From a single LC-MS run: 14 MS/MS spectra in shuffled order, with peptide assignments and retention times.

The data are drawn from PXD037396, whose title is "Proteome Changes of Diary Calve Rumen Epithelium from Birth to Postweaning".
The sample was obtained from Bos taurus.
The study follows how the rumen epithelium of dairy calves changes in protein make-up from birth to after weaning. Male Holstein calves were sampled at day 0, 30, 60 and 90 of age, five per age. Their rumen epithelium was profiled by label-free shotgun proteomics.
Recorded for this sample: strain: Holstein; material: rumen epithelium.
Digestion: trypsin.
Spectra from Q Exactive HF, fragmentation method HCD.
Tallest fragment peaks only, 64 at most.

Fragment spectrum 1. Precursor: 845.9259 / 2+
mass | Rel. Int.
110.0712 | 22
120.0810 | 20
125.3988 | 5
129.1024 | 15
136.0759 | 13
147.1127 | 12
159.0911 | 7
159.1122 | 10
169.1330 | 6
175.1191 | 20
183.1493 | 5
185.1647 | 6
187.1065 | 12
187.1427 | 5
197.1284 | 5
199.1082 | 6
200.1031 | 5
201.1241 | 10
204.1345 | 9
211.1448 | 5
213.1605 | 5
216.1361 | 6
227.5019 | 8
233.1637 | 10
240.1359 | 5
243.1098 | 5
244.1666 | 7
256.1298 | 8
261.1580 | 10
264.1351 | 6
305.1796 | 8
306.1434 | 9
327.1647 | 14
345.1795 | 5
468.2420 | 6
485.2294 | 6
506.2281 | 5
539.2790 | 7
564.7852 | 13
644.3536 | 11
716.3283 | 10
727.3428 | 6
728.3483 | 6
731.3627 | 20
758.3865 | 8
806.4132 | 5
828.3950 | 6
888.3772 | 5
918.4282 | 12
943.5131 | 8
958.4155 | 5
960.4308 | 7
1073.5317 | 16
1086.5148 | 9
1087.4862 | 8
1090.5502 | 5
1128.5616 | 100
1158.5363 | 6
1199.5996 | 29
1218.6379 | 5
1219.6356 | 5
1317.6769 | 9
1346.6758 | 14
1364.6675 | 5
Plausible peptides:
1) SVSAFAPLC(cam)NPVLC(cam)R (99%)
Peak labels: immonium F (120.0810); a2 (159.1122); int(PV-CO) (169.1330); y1 (175.1191); int(PL-CO) (183.1493); int(VL-CO) (185.1647); b2 (187.1065); int(PV) (197.1284); int(PL) (211.1448); int(VL) (213.1605); b3-H2O (256.1298); int(SAF) (306.1434); b4-H2O (327.1647); b4 (345.1795); y9²⁺ (564.7852); y5 (644.3536); y6 (758.3865); y7 (918.4282); y9 (1128.5616); y10 (1199.5996); y11 (1346.6758)
Further peaks fit a co-eluting peptide: QAFTDVATGSLGQGLGAAC(cam)GMAYTGK (3+), giving y1 (147.1127); b2 (200.1031); y2 (204.1345); y3 (305.1796); y4 (468.2420); y5 (539.2790); y7 (727.3428); y9 (958.4155)
tR = 48.9 min

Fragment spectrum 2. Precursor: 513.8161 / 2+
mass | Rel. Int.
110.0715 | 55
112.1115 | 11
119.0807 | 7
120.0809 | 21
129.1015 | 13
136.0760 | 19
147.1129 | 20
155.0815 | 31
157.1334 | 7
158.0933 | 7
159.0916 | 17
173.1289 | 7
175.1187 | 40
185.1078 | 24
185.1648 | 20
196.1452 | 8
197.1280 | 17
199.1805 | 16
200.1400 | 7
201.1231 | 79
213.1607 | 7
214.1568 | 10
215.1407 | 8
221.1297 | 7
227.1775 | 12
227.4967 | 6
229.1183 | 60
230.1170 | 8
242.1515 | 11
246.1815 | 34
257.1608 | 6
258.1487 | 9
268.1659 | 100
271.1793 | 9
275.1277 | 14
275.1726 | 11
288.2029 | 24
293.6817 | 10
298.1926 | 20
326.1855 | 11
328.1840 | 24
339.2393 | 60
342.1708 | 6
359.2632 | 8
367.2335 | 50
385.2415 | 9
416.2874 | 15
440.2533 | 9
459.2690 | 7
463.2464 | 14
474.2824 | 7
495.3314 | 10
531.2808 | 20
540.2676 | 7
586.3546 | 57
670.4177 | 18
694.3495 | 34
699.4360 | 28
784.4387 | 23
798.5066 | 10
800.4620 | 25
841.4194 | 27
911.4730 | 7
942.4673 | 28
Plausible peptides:
1) DLVLPTIQK (99%)
Peak labels: y1-H2O (129.1015); y1 (147.1129); a2 (201.1231); b2 (229.1183); y2-H2O (257.1608); y2-NH3 (258.1487); y2 (275.1726); y5²⁺ (293.6817); b3 (328.1840); int(PTIQ) (440.2533); y5 (586.3546); y6 (699.4360); y7 (798.5066)
tR = 39.9 min

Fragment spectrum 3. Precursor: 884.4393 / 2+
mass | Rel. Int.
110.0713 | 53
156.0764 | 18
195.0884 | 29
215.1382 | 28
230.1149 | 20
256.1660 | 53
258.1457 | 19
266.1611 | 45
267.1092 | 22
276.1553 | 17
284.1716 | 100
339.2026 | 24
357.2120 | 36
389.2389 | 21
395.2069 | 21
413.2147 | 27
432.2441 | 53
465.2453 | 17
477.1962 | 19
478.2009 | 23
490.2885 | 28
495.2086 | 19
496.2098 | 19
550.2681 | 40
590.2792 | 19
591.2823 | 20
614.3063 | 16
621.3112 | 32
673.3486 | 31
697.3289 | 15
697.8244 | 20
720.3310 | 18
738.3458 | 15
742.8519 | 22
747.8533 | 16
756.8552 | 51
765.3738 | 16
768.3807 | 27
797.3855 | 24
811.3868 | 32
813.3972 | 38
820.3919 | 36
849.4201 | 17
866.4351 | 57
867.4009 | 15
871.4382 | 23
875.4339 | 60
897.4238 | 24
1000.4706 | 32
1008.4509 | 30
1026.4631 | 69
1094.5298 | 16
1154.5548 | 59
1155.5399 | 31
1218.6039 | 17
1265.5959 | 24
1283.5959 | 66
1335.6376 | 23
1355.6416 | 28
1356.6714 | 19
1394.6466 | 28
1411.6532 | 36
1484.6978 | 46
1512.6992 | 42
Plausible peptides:
1) AALTQEKEEFAHEHK (99%)
Peak labels: immonium H (110.0713); int(LT) (215.1382); int(TQ) (230.1149); b3 (256.1660); int(EK) (258.1457); y2-H2O (266.1611); int(HE) (267.1092); y2 (284.1716); b4-H2O (339.2026); b4 (357.2120); y3-H2O (395.2069); y3 (413.2147); int(EEFA) (477.1962); y4 (550.2681); b6 (614.3063); y5 (621.3112); y11-H2O²⁺ (697.3289); y11-NH3²⁺ (697.8244); b13²⁺ (742.8519); y12-H2O²⁺ (747.8533); y12²⁺ (756.8552); y6 (768.3807); b14²⁺ (811.3868); y13²⁺ (813.3972); b8 (871.4382); prec-H2O²⁺ (875.4339); y7 (897.4238); y8-H2O (1008.4509); y8 (1026.4631); y9 (1154.5548); b11 (1218.6039); y10-H2O (1265.5959); y10 (1283.5959); b12 (1355.6416); y11-NH3 (1394.6466); y11 (1411.6532); b13 (1484.6978); y12 (1512.6992)
tR = 11.4 min

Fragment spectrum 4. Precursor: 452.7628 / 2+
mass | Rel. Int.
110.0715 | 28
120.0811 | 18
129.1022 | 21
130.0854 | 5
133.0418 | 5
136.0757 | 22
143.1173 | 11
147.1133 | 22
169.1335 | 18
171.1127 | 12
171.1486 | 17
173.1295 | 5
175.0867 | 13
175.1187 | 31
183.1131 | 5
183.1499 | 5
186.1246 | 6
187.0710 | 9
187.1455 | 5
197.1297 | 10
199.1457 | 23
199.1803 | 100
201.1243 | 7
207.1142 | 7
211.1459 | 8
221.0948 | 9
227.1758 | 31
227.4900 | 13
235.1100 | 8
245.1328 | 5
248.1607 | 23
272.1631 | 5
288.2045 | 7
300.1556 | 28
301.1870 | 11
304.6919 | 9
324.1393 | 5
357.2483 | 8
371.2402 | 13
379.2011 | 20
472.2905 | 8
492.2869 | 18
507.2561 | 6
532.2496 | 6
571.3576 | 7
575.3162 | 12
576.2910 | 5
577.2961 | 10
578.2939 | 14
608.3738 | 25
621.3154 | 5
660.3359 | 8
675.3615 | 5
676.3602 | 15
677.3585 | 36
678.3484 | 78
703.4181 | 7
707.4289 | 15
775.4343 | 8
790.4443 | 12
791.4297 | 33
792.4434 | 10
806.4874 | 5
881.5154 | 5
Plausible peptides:
1) LLGEIMTK (99%)
Peak labels: y1-H2O (129.1022); y1-NH3 (130.0854); y1 (147.1133); a2 (199.1803); b2 (227.1758); y2 (248.1607); int(LGE) (300.1556); y3 (379.2011); y4 (492.2869); y6-H2O (660.3359); y6 (678.3484); y7 (791.4297)
tR = 30.2 min

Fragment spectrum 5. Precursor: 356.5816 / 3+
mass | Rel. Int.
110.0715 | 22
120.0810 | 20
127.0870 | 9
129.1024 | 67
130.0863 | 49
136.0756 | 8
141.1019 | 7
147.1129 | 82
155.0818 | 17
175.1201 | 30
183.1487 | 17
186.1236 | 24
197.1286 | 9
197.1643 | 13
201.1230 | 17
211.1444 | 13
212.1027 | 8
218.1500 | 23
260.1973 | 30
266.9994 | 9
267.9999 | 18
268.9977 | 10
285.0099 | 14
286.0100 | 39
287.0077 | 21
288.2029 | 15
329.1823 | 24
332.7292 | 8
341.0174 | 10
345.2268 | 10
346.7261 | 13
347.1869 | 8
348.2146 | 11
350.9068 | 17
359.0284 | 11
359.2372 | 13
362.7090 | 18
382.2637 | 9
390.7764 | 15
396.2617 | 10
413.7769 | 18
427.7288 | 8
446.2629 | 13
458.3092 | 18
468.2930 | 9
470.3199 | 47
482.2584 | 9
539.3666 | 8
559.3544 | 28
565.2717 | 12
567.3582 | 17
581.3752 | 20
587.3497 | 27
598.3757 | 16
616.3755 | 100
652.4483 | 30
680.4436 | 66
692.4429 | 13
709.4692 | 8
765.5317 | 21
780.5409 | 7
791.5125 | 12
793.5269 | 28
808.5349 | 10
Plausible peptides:
1) KLTRPLVLK (99%)
Peak labels: y1-H2O (129.1024); y1-NH3 (130.0863); y1 (147.1129); y2 (260.1973); b6-NH3²⁺ (346.7261); prec-NH3³⁺ (350.9068); b7-NH3²⁺ (396.2617); y7²⁺ (413.7769); int(LTRP) (468.2930); y8²⁺ (470.3199); b6-NH3 (692.4429); b6 (709.4692); a7 (780.5409); b7-NH3 (791.5125); b7 (808.5349)
tR = 14.4 min

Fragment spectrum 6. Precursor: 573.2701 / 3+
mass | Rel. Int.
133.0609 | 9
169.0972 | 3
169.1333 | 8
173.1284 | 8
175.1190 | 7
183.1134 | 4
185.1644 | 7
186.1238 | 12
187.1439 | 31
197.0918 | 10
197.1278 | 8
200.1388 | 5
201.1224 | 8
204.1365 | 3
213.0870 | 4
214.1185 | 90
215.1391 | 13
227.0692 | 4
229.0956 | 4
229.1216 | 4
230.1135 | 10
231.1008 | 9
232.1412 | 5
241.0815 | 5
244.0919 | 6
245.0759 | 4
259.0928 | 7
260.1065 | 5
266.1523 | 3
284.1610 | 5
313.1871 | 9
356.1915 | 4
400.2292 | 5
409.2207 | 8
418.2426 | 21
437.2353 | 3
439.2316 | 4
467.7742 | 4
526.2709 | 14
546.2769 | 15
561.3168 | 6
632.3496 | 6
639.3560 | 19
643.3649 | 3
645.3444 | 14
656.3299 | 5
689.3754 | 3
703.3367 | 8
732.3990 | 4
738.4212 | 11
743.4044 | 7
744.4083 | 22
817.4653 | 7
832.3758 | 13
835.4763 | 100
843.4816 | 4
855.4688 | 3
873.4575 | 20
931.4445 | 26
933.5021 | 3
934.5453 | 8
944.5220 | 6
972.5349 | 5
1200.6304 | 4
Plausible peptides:
1) EEMQNNVEVVHAYR (99%)
Peak labels: y1 (175.1190); a2 (231.1008); b2-H2O (241.0815); b2 (259.0928); y3 (409.2207); y7²⁺ (437.2353); y4 (546.2769); y5 (645.3444); y11-NH3²⁺ (656.3299); y6 (744.4083); y7 (873.4575); y8 (972.5349); y10 (1200.6304)
tR = 21.8 min

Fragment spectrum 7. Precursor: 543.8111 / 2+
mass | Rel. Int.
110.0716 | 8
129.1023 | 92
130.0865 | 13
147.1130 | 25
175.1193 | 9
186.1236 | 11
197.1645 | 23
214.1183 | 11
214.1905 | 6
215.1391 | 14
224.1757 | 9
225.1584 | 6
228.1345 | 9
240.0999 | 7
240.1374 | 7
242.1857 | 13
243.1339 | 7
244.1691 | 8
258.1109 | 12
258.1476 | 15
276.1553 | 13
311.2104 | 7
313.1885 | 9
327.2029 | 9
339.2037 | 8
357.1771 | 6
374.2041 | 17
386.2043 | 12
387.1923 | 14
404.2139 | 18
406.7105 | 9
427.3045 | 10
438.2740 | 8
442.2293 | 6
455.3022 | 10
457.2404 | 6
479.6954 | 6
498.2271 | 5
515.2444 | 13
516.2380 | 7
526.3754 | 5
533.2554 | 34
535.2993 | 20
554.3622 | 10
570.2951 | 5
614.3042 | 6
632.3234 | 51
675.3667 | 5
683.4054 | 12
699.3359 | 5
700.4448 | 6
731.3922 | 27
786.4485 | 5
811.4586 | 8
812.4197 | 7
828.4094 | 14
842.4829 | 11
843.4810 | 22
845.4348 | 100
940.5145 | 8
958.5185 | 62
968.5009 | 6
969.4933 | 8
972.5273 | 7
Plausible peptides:
1) KLNVVEQEK (99%)
Peak labels: y1-H2O (129.1023); y1-NH3 (130.0865); y1 (147.1130); int(NV-CO) (186.1236); int(NV) (214.1183); a2 (214.1905); b2-H2O (224.1757); b2-NH3 (225.1584); int(LN) (228.1345); b2 (242.1857); y2-H2O (258.1476); y2 (276.1553); int(NVV) (313.1885); int(LNV) (327.2029); b3-NH3 (339.2037); int(VEQ) (357.1771); y3-H2O (386.2043); y3 (404.2139); a4 (427.3045); b4-NH3 (438.2740); int(NVVE) (442.2293); b4 (455.3022); y4-H2O (515.2444); y4 (533.2554); prec-NH3²⁺ (535.2993); b5 (554.3622); y5 (632.3234); b6 (683.4054); y6 (731.3922); b7 (811.4586); y7-NH3 (828.4094); y7 (845.4348); b8 (940.5145); y8 (958.5185)
tR = 9.6 min

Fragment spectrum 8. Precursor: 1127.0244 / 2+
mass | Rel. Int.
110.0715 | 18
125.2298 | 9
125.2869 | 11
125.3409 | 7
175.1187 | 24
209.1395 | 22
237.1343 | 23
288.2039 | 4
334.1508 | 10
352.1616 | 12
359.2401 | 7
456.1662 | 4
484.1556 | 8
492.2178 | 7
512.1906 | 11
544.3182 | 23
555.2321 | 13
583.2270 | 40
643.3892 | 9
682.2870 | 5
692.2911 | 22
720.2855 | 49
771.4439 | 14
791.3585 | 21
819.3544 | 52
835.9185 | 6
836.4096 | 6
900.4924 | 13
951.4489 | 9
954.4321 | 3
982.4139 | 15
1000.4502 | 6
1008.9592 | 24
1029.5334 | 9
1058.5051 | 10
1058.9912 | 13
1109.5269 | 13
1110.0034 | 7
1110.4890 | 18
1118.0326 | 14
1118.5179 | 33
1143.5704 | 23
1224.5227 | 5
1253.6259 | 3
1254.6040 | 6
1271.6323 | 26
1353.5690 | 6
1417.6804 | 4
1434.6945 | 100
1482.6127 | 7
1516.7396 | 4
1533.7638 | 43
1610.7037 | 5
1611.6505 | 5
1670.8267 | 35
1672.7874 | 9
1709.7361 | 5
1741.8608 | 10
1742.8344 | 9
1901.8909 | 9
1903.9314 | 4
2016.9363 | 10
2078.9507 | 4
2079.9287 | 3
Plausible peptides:
1) HVDC(cam)AHVYQNEEQVGQAIR (99%)
Peak labels: immonium H (110.0715); y1 (175.1187); a2 (209.1395); b2 (237.1343); y2 (288.2039); b3-H2O (334.1508); b3 (352.1616); y3 (359.2401); b4 (512.1906); y5 (544.3182); a5 (555.2321); b5 (583.2270); y6 (643.3892); a6 (692.2911); b6 (720.2855); y7 (771.4439); a7 (791.3585); b7 (819.3544); y14²⁺ (835.9185); y8 (900.4924); y16²⁺ (951.4489); b8 (982.4139); y17-NH3²⁺ (1000.4502); y17²⁺ (1008.9592); y9 (1029.5334); y18²⁺ (1058.5051); b9 (1110.4890); prec-H2O²⁺ (1118.0326); prec-NH3²⁺ (1118.5179); y10 (1143.5704); b10 (1224.5227); y11-H2O (1253.6259); y11-NH3 (1254.6040); y11 (1271.6323); b11 (1353.5690); y12-NH3 (1417.6804); y12 (1434.6945); b12 (1482.6127); y13-NH3 (1516.7396); y13 (1533.7638); y14 (1670.8267); b14 (1709.7361); y15 (1741.8608); y16 (1901.8909); y17 (2016.9363); b18 (2078.9507)
tR = 21.4 min

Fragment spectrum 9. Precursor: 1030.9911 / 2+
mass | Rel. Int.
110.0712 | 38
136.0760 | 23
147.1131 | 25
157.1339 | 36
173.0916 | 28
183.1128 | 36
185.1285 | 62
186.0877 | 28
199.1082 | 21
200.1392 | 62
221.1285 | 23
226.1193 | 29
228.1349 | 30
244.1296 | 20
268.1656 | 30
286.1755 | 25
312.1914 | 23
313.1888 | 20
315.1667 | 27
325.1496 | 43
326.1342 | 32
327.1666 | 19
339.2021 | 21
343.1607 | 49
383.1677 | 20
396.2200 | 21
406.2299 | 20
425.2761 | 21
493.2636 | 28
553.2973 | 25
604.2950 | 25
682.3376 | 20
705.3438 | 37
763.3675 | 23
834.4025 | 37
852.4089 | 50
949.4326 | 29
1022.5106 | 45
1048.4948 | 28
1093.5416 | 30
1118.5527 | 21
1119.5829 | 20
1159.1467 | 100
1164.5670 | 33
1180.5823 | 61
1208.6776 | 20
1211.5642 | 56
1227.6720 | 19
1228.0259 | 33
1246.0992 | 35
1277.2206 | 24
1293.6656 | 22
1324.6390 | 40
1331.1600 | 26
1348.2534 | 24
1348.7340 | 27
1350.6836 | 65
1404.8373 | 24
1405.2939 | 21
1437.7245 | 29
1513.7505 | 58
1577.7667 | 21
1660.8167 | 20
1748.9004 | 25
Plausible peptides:
1) ANNTFYGLSAGIFTNDIDK (90%)
Peak labels: immonium Y (136.0760); y1 (147.1131); b2 (186.0877); y2-H2O (244.1296); int(NDI) (343.1607); b4-H2O (383.1677); y5 (604.2950); y6 (705.3438); y7-H2O (834.4025); y7 (852.4089); y9 (1022.5106); y10 (1093.5416); y11 (1180.5823); y12 (1293.6656); y13 (1350.6836); y14 (1513.7505); y15 (1660.8167)
tR = 53.9 min

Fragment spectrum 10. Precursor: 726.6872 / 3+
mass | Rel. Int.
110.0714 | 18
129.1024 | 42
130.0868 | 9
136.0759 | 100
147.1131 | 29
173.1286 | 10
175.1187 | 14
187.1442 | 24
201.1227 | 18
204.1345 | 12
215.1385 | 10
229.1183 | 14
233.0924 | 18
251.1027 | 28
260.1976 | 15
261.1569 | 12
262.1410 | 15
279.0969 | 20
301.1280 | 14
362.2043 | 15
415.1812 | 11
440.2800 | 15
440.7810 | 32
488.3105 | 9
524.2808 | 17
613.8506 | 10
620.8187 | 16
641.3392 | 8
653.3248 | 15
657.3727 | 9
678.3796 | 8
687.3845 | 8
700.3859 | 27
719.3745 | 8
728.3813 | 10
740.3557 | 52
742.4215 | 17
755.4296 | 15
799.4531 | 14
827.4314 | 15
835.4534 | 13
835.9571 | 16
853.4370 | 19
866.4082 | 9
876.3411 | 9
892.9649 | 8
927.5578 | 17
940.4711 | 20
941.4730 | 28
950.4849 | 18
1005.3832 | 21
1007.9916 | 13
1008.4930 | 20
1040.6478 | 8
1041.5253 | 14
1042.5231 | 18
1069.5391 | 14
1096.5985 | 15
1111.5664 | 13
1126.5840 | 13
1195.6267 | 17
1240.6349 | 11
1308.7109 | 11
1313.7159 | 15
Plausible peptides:
1) YDDDGEGITLFRPSHLTNK (99%)
Peak labels: immonium H (110.0714); y1-H2O (129.1024); y1-NH3 (130.0868); immonium Y (136.0759); y1 (147.1131); a2 (251.1027); y2 (261.1569); b2 (279.0969); y3 (362.2043); y11²⁺ (657.3727); b13²⁺ (740.3557); y13²⁺ (742.4215); y15²⁺ (835.4534); y15²⁺+i (835.9571); y16²⁺ (892.9649); y17-H2O²⁺ (941.4730); y17²⁺ (950.4849); y18²⁺ (1007.9916); y18²⁺+i (1008.4930); y11 (1313.7159)
tR = 35.3 min

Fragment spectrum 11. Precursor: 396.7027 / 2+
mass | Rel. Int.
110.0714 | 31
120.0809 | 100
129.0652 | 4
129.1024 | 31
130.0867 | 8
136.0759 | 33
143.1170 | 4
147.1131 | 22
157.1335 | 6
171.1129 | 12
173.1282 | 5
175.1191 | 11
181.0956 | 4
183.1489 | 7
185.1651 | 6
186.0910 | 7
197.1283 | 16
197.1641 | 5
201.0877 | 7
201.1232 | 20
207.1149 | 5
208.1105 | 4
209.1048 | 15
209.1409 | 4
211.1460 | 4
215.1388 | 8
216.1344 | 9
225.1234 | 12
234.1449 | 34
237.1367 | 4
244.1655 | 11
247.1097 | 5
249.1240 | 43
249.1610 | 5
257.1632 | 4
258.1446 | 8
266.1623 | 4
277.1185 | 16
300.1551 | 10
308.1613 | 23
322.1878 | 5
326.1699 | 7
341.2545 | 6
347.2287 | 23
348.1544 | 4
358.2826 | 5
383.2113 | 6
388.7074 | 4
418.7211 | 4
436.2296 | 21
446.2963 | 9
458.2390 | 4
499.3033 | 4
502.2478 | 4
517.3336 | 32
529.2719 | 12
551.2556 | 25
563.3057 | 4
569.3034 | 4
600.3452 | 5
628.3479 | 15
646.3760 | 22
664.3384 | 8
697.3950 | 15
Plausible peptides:
1) GALDGGFR (99%)
Peak labels: immonium F (120.0809); b2 (129.0652); y1 (175.1191); int(ALD) (300.1551); y2 (322.1878); y4 (436.2296); y5 (551.2556); y6 (664.3384)
Further peaks fit a co-eluting peptide: FEAVLSK (2+), giving y1 (147.1131); y2 (234.1449); b2 (277.1185); y3 (347.2287); b3 (348.1544); y4 (446.2963); y5 (517.3336); y6 (646.3760)
tR = 20.4 min

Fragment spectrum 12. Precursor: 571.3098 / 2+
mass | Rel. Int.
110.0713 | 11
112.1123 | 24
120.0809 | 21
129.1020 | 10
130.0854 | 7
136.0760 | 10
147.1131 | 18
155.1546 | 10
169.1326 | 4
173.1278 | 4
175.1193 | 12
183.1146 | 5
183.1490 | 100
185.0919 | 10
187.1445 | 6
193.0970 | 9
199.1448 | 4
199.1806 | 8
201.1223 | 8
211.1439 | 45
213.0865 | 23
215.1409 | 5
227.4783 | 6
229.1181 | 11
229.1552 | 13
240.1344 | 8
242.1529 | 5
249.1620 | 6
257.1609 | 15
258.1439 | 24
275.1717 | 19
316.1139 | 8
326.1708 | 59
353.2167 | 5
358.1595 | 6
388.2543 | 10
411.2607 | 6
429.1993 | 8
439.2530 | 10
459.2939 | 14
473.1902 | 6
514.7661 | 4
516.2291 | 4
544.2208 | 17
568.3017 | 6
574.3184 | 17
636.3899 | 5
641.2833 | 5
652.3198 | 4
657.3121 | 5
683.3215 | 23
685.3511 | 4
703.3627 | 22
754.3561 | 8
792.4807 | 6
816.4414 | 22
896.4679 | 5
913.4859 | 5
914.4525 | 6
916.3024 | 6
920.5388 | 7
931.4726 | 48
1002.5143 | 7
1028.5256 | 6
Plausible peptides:
1) LPDLYGNPPR (85%)
Peak labels: immonium Y (136.0760); y1 (175.1193); a2 (183.1490); int(PD-CO) (185.0919); b2 (211.1439); int(PD) (213.0865); int(DL) (229.1181); b3 (326.1708); a4 (411.2607); b4 (439.2530); y9²⁺ (514.7661); y6 (703.3627); y7 (816.4414); y8-NH3 (914.4525); y8 (931.4726); y9 (1028.5256)
tR = 42.7 min

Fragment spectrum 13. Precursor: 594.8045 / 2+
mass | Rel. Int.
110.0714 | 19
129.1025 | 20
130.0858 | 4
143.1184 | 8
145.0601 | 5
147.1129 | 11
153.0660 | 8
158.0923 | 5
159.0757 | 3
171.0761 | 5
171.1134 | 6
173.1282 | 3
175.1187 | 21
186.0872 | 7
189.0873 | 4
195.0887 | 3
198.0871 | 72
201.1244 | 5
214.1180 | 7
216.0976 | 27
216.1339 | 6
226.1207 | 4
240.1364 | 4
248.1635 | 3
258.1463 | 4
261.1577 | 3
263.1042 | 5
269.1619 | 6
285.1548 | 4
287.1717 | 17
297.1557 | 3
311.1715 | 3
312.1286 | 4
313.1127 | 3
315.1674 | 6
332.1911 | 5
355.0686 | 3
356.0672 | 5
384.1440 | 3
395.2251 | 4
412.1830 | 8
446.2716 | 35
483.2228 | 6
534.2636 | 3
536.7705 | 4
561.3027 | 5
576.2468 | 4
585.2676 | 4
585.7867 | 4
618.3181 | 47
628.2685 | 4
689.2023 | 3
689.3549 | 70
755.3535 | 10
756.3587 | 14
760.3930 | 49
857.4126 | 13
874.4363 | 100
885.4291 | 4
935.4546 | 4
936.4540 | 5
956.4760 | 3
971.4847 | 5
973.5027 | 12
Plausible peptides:
1) GSAVNAAGDGTIR (99%)
Peak labels: int(AV-CO) (143.1184); b2 (145.0601); y1-NH3 (158.0923); int(SA) (159.0757); int(AV) (171.1134); y1 (175.1187); int(NA) (186.0872); b3-H2O (198.0871); int(VN) (214.1180); b3 (216.0976); int(SAV) (258.1463); int(AVN) (285.1548); a4 (287.1717); b4-H2O (297.1557); b4 (315.1674); b5-NH3 (412.1830); y4 (446.2716); b6-NH3 (483.2228); y5 (561.3027); y6 (618.3181); y7 (689.3549); y8 (760.3930); y9-NH3 (857.4126); y9 (874.4363); y10-NH3 (956.4760); y10 (973.5027)
tR = 12.7 min

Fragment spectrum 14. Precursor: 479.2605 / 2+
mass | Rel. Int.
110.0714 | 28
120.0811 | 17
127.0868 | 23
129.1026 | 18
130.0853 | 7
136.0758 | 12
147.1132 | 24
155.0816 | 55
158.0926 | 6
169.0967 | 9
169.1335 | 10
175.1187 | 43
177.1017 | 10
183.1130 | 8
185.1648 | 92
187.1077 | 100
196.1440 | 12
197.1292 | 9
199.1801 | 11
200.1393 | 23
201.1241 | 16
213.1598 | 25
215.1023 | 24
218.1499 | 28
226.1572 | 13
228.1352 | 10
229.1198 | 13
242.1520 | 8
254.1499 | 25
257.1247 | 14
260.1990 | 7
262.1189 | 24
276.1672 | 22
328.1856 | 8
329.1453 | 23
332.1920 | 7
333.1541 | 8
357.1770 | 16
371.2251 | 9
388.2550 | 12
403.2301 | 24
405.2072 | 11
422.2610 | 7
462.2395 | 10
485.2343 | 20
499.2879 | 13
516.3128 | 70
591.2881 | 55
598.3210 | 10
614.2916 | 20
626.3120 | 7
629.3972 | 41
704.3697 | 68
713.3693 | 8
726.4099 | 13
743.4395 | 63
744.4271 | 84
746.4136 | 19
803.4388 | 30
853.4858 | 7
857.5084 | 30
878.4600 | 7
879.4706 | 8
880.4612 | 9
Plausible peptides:
1) GPVLWETR (99%)
Peak labels: a2 (127.0868); b2 (155.0816); y1-NH3 (158.0926); y1 (175.1187); a3 (226.1572); b3 (254.1499); y2 (276.1672); y3 (405.2072); y4 (591.2881); y5 (704.3697); y6 (803.4388)
tR = 31.4 min